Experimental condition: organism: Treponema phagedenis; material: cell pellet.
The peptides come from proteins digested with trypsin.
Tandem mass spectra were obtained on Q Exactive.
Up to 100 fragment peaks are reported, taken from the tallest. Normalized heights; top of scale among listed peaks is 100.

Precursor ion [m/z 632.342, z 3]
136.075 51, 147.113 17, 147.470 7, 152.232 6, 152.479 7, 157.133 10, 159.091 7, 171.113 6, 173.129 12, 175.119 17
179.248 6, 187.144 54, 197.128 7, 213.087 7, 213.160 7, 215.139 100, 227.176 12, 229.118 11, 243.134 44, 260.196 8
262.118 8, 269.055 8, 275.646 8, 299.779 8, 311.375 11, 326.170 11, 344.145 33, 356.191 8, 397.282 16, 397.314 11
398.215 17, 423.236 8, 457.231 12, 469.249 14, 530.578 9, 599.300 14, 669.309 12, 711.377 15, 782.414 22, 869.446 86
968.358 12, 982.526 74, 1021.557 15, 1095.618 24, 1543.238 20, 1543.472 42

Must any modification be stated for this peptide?
No, there is none to report.

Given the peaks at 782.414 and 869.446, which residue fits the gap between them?
Spacing 87.032 -> serine (S), residue mass 87.032.

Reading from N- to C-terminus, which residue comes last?
Lysine (K).

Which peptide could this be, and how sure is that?
LETIDDLILSAIEAHNK [secure]

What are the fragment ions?
147.113 = y1; 215.139 = a2; 227.176 = internal LI; 229.118 = internal ID; 243.134 = b2; 326.170 = b3-H2O; 344.145 = internal IDD; 356.191 = y6^2; 398.215 = y3; 457.231 = internal IDDL; 469.249 = y4; 669.309 = b6-H2O; 711.377 = y6; 782.414 = y7; 869.446 = y8; 982.526 = y9; 1095.618 = y10

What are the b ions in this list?
b2.

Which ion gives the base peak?
m/z 215.139 is a2: the first 2 residues (LE), charge 1+, minus CO.

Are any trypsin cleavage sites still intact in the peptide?
The peptide contains none.

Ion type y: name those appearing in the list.
y1, y3, y4, y6, y7, y8, y9 and y10.